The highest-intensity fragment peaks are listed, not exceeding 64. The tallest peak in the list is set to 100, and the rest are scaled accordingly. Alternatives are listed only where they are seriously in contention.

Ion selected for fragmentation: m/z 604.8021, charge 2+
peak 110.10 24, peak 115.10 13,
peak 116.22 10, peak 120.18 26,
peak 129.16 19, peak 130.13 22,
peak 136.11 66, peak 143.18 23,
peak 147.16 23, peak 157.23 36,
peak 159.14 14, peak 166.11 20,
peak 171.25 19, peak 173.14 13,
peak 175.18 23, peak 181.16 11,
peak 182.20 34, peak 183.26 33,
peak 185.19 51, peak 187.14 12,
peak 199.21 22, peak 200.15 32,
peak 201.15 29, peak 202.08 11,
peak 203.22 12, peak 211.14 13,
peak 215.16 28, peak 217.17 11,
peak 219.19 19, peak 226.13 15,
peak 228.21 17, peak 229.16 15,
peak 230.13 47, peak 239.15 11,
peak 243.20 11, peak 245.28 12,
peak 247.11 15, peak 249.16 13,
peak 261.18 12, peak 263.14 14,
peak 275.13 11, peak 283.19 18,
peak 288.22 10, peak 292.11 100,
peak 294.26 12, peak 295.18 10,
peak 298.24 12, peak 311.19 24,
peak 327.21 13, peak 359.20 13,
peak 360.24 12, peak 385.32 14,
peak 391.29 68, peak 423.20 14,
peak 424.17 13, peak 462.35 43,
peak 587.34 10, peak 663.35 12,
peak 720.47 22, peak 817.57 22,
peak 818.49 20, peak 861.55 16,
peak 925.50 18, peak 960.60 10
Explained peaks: 147.16 (y1) | 294.26 (y2) | 462.35 (y4) | 663.35 (y6) | 925.50 (y8) | 185.19 (b2) | 129.16 (y1-H2O) | 130.13 (y1-NH3) | 157.23 (a2) | 120.18 (imm. F)
Interpretation: IAVDM(+15.99)SNPAFK
Assignment confidence: highly likely
Modifications: oxidation on M5
Molecular formula: C53H85N13O17S
Theoretical neutral mass: 1207.5907 Da
Precursor mass error: -0.9 ppm
Matched intensity: 19%
Cleavages seen: 6 of 10
Protein match: Uncharacterized protein LOC412607 isoform X1 (LOC412607, A0A7M7LR70)
Residues: 241-251
Protein's organism: Apis mellifera
Measured neutral mass: 1207.590 Da
Residues the ladder does not order: I1-A2, D4-M5, S6-N7, P8-A9

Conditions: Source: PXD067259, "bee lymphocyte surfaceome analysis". Source species: Apis mellifera. Conditions of this sample: material: hemocytes; extract: cell-surface tryptic shaving peptides. Enzymatic digestion was performed using trypsin. Note that the data were acquired on Orbitrap Exploris 240 with HCD fragmentation. The fragment scans are low resolution (about ±0.5 m/z).